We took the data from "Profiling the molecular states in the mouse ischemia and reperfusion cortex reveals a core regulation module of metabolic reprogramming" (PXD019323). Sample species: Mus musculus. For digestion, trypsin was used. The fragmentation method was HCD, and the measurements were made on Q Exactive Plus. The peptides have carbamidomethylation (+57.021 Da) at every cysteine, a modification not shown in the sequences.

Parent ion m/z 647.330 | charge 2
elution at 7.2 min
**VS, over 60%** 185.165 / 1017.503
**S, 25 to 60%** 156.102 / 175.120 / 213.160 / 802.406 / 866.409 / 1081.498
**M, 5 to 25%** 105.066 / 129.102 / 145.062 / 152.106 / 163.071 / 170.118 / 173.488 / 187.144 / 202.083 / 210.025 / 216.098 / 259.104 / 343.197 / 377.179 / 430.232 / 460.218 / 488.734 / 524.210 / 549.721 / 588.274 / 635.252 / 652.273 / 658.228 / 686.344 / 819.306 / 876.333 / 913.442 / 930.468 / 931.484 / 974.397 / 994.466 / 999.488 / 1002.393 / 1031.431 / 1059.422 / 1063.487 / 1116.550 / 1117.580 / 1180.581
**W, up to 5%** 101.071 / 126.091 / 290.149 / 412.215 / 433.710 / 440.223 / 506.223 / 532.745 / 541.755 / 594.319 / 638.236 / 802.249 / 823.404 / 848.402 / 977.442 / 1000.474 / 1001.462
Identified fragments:
1017.503	y8-CH4SO
185.165	a2
1081.498	y8
213.160	b2
866.409	y6
802.406	y6-CH4SO
175.120	y1
652.273	y5
588.274	y5-CH4SO
524.210	y4
377.179	y3
460.218	y4-CH4SO
430.232	SQK(+86.04) internal
930.468	y7-CH4SO
994.466	y7
635.252	y5-NH3
1063.487	y8-H2O
488.734	y7-H2O^2+
101.071	immonium Q
433.710	y6^2+
848.402	y6-H2O
532.745	y8-NH3^2+
290.149	y2
977.442	y7-NH3
What it could be:
1) IVSQK(+86.04)QM(+15.99)SDR: 90%
Modified residues: hydroxyisobutyrylation on K5 and oxidation on M7
Theoretical neutral mass: 1292.6395 Da
Explained intensity: 59%
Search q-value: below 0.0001
Source protein: Ras-related protein Rab-11A (Rab11a, P62492)
Position in protein: 175-184
Organism: Mus musculus
Neutral mass: 1292.645 Da